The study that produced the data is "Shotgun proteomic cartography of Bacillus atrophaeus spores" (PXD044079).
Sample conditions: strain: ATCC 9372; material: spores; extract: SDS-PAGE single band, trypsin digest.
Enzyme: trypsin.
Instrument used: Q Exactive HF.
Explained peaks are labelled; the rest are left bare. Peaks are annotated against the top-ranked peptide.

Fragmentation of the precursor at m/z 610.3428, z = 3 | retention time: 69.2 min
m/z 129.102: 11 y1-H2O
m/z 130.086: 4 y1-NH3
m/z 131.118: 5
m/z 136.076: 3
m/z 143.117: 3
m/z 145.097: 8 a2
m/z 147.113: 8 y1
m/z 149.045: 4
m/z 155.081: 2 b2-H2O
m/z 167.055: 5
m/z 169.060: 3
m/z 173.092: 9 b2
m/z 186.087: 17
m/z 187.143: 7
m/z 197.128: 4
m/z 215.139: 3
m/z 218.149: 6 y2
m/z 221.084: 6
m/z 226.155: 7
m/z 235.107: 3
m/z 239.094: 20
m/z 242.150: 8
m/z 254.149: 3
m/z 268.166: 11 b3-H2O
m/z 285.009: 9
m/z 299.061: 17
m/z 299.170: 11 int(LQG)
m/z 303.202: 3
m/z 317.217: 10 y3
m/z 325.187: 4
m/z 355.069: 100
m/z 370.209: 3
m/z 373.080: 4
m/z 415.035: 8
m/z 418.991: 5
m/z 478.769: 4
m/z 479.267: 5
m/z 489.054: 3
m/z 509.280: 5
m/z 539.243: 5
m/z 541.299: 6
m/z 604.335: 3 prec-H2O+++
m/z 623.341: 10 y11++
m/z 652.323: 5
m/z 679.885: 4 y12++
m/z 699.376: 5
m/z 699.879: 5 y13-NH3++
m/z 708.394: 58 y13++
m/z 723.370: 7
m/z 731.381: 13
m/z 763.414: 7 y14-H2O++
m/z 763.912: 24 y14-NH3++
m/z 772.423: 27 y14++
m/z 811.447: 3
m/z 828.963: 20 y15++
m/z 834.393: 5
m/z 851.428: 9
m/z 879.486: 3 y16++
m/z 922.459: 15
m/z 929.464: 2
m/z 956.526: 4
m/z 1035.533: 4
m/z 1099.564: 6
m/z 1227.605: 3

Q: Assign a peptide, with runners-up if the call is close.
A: ATLQGLSELKRAEDVAK (prob. 99%)

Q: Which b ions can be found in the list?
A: b2.